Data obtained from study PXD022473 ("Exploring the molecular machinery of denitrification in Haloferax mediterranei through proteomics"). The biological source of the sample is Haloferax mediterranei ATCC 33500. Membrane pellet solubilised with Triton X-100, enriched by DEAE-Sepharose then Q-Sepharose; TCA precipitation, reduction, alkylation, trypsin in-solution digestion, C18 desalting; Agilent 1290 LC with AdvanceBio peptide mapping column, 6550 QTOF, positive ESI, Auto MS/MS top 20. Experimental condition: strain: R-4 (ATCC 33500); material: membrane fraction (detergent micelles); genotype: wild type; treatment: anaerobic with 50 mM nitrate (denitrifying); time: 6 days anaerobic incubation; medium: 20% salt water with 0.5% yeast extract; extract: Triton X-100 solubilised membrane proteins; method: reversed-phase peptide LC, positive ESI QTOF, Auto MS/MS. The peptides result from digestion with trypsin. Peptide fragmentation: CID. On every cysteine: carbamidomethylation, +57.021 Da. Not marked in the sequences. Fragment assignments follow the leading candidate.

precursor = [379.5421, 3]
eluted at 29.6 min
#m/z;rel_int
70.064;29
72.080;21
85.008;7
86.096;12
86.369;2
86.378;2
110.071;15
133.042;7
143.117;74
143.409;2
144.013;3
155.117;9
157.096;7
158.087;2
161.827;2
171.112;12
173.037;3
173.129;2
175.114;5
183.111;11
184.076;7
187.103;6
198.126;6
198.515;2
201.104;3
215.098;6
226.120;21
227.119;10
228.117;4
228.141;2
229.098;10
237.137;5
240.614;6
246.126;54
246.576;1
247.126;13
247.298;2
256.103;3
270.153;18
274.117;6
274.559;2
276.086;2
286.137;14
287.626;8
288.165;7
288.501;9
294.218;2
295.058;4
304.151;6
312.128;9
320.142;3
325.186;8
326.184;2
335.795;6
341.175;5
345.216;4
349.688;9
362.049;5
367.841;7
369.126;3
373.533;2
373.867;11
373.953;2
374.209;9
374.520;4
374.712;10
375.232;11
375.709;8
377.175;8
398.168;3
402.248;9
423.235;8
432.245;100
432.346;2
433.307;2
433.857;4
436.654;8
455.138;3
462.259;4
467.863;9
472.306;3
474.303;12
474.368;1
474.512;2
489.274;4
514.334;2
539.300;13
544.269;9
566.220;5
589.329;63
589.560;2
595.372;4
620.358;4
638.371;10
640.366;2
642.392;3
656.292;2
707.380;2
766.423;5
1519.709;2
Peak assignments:
- 345.216: y3 +AVR
- 402.248: y4 +G
- 539.300: y5 +H
- 270.153: y5(2+)
- 638.371: y6 +V
- 766.423: y7 +Q
- 432.245: y8(2+) +P
- 274.117: b2 +CL
- 133.042: a1
- 246.126: a2
- 373.533: prec-18(3+)
- 373.867: prec-17(3+)
- 325.186: int(PQV)
- 70.064: imm P
- 72.080: imm V
- 86.096: imm L/I
- 110.071: imm H
Top candidate: CLPQVHGAVR (good)
Modified residues: only the fixed ones
Elemental formula: C48H81N17O13S
Theoretical neutral mass: 1135.5920 Da
Error: +10.9 ppm
Protein: Probable histidine ammonia-lyase (hutH, I3RB43)
Location: 290-299
Species: Haloferax mediterranei
Order not shown by the fragments: C1-L2, A8-R10
Probable co-eluting peptide: AVDVLSR (2+), giving b2 171.112, b3 286.137, y3 375.232, y4 474.303, y5 589.329